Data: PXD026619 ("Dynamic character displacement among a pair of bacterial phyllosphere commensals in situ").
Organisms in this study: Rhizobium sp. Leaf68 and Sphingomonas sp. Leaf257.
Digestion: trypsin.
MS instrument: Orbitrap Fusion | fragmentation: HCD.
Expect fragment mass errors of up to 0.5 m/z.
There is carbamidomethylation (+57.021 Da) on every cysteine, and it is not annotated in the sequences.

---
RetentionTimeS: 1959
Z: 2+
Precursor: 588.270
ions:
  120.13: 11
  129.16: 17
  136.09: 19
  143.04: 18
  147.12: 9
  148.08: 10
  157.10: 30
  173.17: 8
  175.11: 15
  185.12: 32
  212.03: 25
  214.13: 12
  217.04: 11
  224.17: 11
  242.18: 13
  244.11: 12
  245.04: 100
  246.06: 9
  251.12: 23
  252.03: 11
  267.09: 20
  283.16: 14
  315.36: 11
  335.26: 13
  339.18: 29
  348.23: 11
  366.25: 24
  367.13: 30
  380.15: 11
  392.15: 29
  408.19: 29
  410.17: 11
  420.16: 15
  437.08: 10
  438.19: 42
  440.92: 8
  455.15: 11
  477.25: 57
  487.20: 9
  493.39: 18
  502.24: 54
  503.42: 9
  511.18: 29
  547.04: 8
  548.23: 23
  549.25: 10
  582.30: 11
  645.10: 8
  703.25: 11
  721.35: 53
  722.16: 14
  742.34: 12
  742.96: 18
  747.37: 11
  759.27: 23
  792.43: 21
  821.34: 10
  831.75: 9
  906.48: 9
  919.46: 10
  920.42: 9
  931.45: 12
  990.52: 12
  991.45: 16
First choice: N(+0.98)GPNAPIHEPE [secure]
Formula: C50H74N14O19
Monoisotopic mass: 1174.5255 Da
Explained intensity: 37%
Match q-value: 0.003
Source protein: DUF1508 domain-containing protein (HKX05_08250, A0A7Y7QSS0)
Residues: 48-58
Observed mass: 1174.525 Da
Order not shown by the fragments: N1-G2, P6-I7, H8-E9
Labelled peaks:
| m/z | ion |
|---|---|
| 148.08 | y1 |
| 173.17 | b2 |
| 242.18 | a3 |
| 245.04 | y2 |
| 366.25 | b4-H2O |
| 367.13 | b4-NH3 |
| 437.08 | b5-H2O |
| 438.19 | b5-NH3 |
| 455.15 | b5 |
| 502.24 | y9^2 |
| 511.18 | y4 |
| 721.35 | y6 |
| 722.16 | y6 M+1 |
| 792.43 | y7 |
| 906.48 | y8 |
| 931.45 | b9 |